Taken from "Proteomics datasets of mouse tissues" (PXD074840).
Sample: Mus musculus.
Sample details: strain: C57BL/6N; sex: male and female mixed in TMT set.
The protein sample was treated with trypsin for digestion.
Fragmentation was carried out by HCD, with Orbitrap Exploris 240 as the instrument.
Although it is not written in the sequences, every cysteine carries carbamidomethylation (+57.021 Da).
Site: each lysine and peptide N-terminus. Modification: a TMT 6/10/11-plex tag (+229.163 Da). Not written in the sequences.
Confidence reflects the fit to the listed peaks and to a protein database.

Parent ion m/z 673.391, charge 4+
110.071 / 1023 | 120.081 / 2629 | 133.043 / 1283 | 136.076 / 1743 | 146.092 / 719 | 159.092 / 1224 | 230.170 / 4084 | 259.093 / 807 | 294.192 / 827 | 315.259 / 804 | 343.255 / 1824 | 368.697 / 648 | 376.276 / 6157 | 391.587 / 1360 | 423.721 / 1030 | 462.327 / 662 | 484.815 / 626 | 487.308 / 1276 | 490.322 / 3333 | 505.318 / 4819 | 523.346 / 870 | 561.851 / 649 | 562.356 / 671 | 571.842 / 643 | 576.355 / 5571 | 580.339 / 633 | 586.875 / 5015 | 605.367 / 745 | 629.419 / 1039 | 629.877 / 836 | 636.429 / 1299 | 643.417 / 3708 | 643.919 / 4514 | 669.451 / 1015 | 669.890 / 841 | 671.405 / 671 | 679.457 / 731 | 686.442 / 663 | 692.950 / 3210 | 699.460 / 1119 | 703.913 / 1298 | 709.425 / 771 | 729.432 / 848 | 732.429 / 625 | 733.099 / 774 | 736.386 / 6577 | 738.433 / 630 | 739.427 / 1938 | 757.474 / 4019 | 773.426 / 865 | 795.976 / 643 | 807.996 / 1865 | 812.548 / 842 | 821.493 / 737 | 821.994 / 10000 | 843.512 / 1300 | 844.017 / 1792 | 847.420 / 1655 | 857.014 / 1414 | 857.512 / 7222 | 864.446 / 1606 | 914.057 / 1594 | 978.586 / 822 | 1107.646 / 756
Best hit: IFPVEKLVEEAIQCAEK [confident, 99%]
Mods: only the fixed ones
Molecular formula: C114[13C]12H207N24[15N]3O34S
Monoisotopic mass: 2689.5333 Da
Matched intensity: 70%
Bond coverage: 14 of 16
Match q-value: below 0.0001
Observed mass: 2689.535 Da
Stretches of unproven order: P3-V4, E5-K6
Fragment annotation:
ion	m/z
Imm-F	120.081
Imm-C(cam)	133.043
tag ion	230.170
int(EE)	259.093
a1	315.259
b1	343.255
y4 2+	368.697
y1	376.276
y5-H2O 2+	423.721
a2	462.327
y2-H2O	487.308
b2	490.322
y2	505.318
y3	576.355
b6 2+	586.875
b7 2+	643.417
b7 2+ 13C	643.919
b4	686.442
b8 2+	692.950
int(VEKL)	699.460
y4	736.386
b9 2+	757.474
b10 2+	821.994
y5-NH3	847.420
b11 2+	857.512
y5	864.446
b12 2+	914.057